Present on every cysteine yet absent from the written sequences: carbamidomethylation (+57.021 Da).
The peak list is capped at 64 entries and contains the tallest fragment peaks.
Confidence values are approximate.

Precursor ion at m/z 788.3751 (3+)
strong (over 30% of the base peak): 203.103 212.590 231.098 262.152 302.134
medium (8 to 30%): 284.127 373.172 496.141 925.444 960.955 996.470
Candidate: TEAAAATSETAAGTTQAEPARDSR - 0.60; anything else - 0.40
Measured neutral mass: 2362.103 Da
Annotated peaks: [(203.103, "a2"), (231.098, "b2"), (262.152, "y2"), (284.127, "b3-H2O"), (302.134, "b3"), (373.172, "b4")]

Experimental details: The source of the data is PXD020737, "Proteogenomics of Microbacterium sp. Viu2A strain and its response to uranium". Organism(s): Microbacterium sp. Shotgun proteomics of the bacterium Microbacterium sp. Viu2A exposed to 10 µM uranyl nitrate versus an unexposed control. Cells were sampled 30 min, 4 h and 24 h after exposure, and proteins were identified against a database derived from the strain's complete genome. Experimental condition: strain: Viu2A. The proteins were cleaved with trypsin. Acquisition was done on Q Exactive HF.